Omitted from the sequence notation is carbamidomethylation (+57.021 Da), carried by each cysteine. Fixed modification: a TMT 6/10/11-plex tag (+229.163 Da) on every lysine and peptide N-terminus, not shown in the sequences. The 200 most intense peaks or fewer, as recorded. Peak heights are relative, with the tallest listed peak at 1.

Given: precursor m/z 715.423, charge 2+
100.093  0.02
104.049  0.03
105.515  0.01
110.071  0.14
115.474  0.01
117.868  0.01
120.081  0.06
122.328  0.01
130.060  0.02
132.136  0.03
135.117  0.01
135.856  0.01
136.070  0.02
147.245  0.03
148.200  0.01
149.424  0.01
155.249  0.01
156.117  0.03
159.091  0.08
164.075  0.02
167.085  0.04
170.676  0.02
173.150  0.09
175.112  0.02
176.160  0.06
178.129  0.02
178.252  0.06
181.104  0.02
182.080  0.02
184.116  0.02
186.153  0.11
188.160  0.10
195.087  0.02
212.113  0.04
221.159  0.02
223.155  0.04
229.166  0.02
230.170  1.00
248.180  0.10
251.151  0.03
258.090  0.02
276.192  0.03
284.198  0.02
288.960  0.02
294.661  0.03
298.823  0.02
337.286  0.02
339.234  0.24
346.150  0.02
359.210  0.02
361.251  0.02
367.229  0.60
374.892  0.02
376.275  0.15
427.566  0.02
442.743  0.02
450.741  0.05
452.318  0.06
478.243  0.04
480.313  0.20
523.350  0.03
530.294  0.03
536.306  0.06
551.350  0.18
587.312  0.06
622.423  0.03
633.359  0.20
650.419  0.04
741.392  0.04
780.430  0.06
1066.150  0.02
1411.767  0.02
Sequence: HIAVFPCK
Confidence: very strong, 99%
Monoisotopic mass: 1428.8317 Da | Backbone bonds with an ion: 7 of 7 | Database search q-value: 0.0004 | Source protein: Eukaryotic translation initiation factor 5B (EIF5B, O60841) | Residues: 1086-1093 | Protein's organism: Homo sapiens | Precursor neutral mass: 1428.831 Da | Residues the ladder does not order: none
Marked peaks: 230.170 -> cleaved tag, 367.229 -> b1, 339.234 -> a1, 633.359 -> y3, 480.313 -> b2, 551.350 -> b3, 376.275 -> y1, 110.071 -> imm. H, 452.318 -> a2, 120.081 -> imm. F, 780.430 -> y4, 536.306 -> y2, 650.419 -> b4, 622.423 -> a4, 523.350 -> a3, 258.090 -> internal PC, 284.198 -> internal IAV

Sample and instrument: The sample material stems from Homo sapiens. The sample: material: secretome (cell culture supernatant). Proteins were cut into peptides with trypsin. Source instrument: Q Exactive.